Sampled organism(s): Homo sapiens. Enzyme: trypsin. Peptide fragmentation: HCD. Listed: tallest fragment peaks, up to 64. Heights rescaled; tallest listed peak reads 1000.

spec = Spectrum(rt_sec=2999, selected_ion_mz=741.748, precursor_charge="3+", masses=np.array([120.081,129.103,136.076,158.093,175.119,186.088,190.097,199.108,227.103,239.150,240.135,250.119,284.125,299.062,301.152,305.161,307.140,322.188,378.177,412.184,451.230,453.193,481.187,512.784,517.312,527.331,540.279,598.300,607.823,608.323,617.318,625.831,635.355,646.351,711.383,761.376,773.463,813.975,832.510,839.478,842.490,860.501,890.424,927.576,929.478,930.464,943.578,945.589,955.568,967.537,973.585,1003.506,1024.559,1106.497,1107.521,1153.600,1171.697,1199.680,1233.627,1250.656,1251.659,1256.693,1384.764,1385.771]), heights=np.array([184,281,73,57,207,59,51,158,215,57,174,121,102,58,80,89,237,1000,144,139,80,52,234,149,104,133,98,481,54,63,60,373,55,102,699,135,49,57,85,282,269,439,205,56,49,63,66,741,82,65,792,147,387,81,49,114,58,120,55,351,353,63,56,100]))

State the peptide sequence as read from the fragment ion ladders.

Precursor m/z 741.748, charge 3+, neutral mass 2222.222 Da.

From the C-terminus, the y series, with water plus one proton (19.018) as its origin:
y1 175.119: +156.101 = R
y2 322.188: +147.069 = F
y3 451.230: +129.042 = E
y4 598.300: +147.070 = F
y5 711.383: +113.083 = L/I
y6 839.478: +128.095 = K
y7 967.537: +128.059 = Q
y8 1024.559: +57.022 = G
y9 1153.600: +129.041 = E
y10 1250.656: +97.056 = P
Delta mass, final y ion to intact peptide (MH+): 972.57 = an unread stretch

b series, read from the N-terminus, beginning at a proton (1.007):
b ion 527.331: +526.324 = an unread stretch
b ion 773.463: +246.132 = maybe F + V; order not shown
b ion 860.501: +87.038 = S
b ion 973.585: +113.084 = L/I
b ion 1199.680: +226.095 = maybe E + P; order not shown
b ion 1256.693: +57.013 = G
b ion 1384.764: +128.071 = Q

These singly charged ions give only part of the sequence: [526.324][246.132]SLPEGQKLFEFR. Mass does not tell L from I, so L stands for either.

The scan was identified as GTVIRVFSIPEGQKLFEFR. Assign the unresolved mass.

The gap of 526.324 is GTVIR, calculated 526.323.
The gap of 246.132 is VF, calculated 246.137.
The whole peptide comes to 2222.221 Da, against 2222.222 measured.

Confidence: very strong, 99%
Annotation:
175.119  y1 +R
322.188  y2 +F
451.230  y3 +E
598.300  y4 +F
711.383  y5 +L
839.478  y6 +K
967.537  y7 +Q
1024.559  y8 +G
512.784  y8^2+
1153.600  y9 +E
1250.656  y10 +P
625.831  y10^2+
527.331  b5
773.463  b7 +VF
860.501  b8 +S
973.585  b9 +I
1199.680  b11 +PE
1256.693  b12 +G
1384.764  b13 +Q
158.093  y1-NH3
305.161  y2-NH3
1233.627  y10-NH3
617.318  y10-NH3^2+
240.135  b3-H2O
842.490  b8-H2O
955.568  b9-H2O
832.510  a8
945.589  a9
186.088  GQ internal
199.108  PE-CO internal
227.103  PE internal
284.125  PEG internal
412.184  PEGQ internal
517.312  QKLF internal
540.279  PEGQK internal
120.081  immonium F
1251.659  y10 13C